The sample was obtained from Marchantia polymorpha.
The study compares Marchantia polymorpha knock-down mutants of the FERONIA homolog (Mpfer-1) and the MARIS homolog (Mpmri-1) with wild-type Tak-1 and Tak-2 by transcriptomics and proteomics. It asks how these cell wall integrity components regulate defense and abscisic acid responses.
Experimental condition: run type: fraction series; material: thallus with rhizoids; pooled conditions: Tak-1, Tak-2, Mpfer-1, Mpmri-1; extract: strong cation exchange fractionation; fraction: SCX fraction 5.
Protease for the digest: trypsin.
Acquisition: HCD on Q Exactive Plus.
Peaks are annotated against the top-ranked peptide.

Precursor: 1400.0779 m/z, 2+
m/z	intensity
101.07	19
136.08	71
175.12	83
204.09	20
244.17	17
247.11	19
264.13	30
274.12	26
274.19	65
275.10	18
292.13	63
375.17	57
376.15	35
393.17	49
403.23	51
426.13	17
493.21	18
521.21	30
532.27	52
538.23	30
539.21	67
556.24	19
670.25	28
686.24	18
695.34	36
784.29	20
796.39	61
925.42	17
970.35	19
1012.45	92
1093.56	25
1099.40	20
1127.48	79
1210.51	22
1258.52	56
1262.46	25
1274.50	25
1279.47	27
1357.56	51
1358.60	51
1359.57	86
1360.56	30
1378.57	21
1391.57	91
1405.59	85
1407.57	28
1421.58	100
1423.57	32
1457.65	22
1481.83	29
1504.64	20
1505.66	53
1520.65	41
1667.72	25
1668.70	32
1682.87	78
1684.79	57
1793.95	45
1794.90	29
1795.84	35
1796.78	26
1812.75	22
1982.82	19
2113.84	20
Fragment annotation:
y(1)	175.12
y(2)	274.19
y(3)	403.23
y(4)	532.27
y(5)	695.34
y(6)	796.39
y(7)	925.42
y(8)	1012.45
y(9)	1127.48
y(10)	1274.50
y(11)	1421.58
y(12)	1520.65
b(2)	292.13
b(3)	393.17
b(4)	556.24
b(11)	1378.57
b(2)-H2O	274.12
b(2)-NH3	275.10
b(3)-H2O	375.17
b(3)-NH3	376.15
b(4)-H2O	538.23
b(4)-NH3	539.21
b(5)-NH3	670.25
b(6)-H2O	784.29
b(8)-H2O	970.35
b(9)-NH3	1099.40
b(10)-NH3	1262.46
b(11)-H2O	1360.56
a(1)	101.07
a(2)	264.13
p-NH3++	1391.57
imm(Y)	136.08
Hits:
1) QYTYMDGEQYVFM(+15.99)DSETYEEVR, 0.99
PTMs: oxidation on M13 | Formula: C122H171N27O45S2 | Mass error: +1.7 ppm | Matched intensity: 56% | Cleavages seen: 15 of 21 | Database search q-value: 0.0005 | From protein: Elongation factor P (AXG93_3158s1010, A0A176VM00) | Position in protein: 123-144 | Organism: Marchantia polymorpha | Order not fixed by the main ion series: Q1-Y2, M5-Y10